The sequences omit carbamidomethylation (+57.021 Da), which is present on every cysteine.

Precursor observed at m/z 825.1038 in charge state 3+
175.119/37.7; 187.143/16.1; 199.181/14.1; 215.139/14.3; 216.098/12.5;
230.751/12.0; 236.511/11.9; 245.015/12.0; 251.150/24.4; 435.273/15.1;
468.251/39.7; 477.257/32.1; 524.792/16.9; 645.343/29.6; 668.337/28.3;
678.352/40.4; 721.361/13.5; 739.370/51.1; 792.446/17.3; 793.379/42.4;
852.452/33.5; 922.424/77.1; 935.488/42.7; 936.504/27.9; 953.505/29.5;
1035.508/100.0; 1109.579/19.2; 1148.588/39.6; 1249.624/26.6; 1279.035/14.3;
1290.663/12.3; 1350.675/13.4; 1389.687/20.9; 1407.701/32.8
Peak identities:
| m/z | ion |
|---|---|
| 175.119 | y1 |
| 187.143 | int. IT-CO |
| 215.139 | int. IT |
| 251.150 | b2 |
| 435.273 | y3 |
| 468.251 | b10-H2O++ |
| 477.257 | b10++ |
| 524.792 | b11-H2O++ |
| 668.337 | b7 |
| 678.352 | y5 |
| 721.361 | b8-H2O |
| 739.370 | b8 |
| 793.379 | y6 |
| 852.452 | b9 |
| 922.424 | y7 |
| 935.488 | b10-H2O |
| 953.505 | b10 |
| 1035.508 | y8 |
| 1148.588 | y9 |
| 1249.624 | y10 |
| 1350.675 | y11 |
| 1389.687 | y12-H2O |
| 1407.701 | y12 |
Peptide: LHSASTAAITIGTTILEDQDFLR
Confidence: 0.99
PTMs: none; Calculated mass: 2472.2860 Da; Precursor error: +1.4 ppm; Backbone bonds with an ion: 15 of 22; Source protein: Aminotransferase class I/classII large domain-containing protein (ASPBRDRAFT_122243, A0A1L9UNE0); Location: 288-310; Organism: Aspergillus brasiliensis; Measured neutral mass: 2472.290 Da

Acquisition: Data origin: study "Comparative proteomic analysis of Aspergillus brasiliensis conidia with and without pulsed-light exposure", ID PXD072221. Species: Aspergillus brasiliensis CBS 101740. Sample details: strain: CBS 101740; material: conidia; treatment: untreated control; dose: 0 J/cm2. Protease for the digest: trypsin. What were the spectra measured on? Q Exactive HF.